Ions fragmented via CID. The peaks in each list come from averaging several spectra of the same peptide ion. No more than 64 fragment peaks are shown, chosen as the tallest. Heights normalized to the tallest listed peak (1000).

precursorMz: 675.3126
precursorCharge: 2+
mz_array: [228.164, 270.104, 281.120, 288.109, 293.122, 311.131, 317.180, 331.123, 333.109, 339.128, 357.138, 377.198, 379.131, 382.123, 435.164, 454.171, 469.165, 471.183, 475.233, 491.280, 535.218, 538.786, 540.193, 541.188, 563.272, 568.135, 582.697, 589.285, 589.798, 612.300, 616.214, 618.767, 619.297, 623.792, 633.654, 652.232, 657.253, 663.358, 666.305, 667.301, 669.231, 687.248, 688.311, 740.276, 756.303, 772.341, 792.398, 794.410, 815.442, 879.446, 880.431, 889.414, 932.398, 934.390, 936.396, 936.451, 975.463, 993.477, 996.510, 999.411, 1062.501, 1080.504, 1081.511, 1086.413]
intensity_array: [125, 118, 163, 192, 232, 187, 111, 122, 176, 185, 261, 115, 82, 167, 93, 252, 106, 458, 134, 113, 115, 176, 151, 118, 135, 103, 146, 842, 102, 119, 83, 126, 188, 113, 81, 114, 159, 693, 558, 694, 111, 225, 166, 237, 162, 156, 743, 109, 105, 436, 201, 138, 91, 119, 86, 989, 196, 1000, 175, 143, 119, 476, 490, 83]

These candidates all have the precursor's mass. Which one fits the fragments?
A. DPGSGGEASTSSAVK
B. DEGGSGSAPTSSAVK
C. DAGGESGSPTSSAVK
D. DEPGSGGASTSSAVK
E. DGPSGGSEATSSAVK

(E)
b and y ion matches: 8 for A, 1 for B, 1 for C, 1 for D and 12 for E.

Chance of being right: 99%
Marked peaks: y2-H2O+ = 228.164, b3+ = 270.104, int GGSE = 331.123, b4-H2O+ = 339.128, b4+ = 357.138, b6+ = 471.183, y5+ = 491.280, b7-H2O+ = 540.193, y13++ = 589.285, y7+ = 663.358, precursor-H2O++ = 666.305, b8-H2O+ = 669.231, b8+ = 687.248, b9-H2O+ = 740.276, y8+ = 792.398, y9+ = 879.446, y10+ = 936.451, y11-H2O+ = 975.463, y11+ = 993.477, y12-H2O+ = 1062.501, y12+ = 1080.504, y12+ M+1 = 1081.511, b13-H2O+ = 1086.413